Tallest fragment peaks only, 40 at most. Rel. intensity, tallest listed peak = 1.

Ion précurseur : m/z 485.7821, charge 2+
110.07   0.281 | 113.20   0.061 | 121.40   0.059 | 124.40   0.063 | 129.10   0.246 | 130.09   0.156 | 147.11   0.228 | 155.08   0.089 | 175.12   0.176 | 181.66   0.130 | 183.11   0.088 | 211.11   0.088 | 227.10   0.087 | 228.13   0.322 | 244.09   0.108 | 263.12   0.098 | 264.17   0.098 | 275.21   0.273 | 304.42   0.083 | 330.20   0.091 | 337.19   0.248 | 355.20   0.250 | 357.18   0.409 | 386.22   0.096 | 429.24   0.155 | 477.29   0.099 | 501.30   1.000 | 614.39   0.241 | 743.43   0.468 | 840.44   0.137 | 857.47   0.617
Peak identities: 147.11 y1 | 275.21 y2 | 501.30 y4 | 614.39 y5 | 743.43 y6 | 857.47 y7 | 429.24 y7²⁺ | 228.13 b2 | 357.18 b3 | 129.10 y1-H2O | 130.09 y1-NH3 | 840.44 y7-NH3 | 211.11 b2-NH3 | 227.10 int PE | 244.09 int NE | 337.19 int PEK-H2O | 355.20 int PEK
Best candidate: INEIPEKK
How sure: secure, 99%
Modified residues: none
Chemical formula: C43H75N11O14
Monoisotopic mass: 969.5495 Da
Error: +0.2 ppm
Matched intensity: 77%

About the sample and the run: The sample derives from Arabidopsis thaliana. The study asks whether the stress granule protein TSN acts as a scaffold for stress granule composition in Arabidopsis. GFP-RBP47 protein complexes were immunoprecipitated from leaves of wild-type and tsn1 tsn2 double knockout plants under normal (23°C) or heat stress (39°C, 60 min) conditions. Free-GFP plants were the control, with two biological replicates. Conditions of this sample: material: leaf; extract: anti-GFP immunoprecipitate, on-bead tryptic digest. Proteins were cut into peptides with trypsin. Note that the instrument was LTQ Orbitrap.